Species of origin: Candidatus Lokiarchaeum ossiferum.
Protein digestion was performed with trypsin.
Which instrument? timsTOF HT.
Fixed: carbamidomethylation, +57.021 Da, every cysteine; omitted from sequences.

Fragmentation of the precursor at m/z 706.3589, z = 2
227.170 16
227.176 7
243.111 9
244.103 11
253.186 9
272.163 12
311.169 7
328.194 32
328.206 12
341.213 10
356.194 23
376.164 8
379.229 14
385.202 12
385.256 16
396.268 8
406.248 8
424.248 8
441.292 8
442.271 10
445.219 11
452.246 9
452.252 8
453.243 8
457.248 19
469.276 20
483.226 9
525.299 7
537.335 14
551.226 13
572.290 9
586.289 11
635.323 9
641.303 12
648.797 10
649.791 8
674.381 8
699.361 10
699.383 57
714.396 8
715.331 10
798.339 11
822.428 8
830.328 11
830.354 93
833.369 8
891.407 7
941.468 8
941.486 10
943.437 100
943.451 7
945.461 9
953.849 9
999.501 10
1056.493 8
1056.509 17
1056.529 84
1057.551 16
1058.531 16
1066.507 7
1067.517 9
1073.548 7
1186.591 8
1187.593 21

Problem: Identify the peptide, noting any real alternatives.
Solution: AGNIILDEEYFK
Estimated confidence: 0.99
Not ruled out: none

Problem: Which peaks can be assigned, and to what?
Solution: 243.11 (b3); 356.19 (b4); 452.25 (b5-NH3); 457.25 (y3); 469.28 (b5); 586.29 (y4); 715.33 (y5); 830.35 (y6); 943.44 (y7); 1056.53 (y8)

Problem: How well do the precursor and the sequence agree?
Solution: From the calculated m/z, 706.3588, an error of +0.1 ppm follows.

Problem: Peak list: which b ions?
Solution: b3, b4 and b5.

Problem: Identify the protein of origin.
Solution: 2-succinyl-6-hydroxy-2, 4-cyclohexadiene-1-carboxylate synthase (NEF87_004572, A0ABY6HXN9), residues 150 to 161.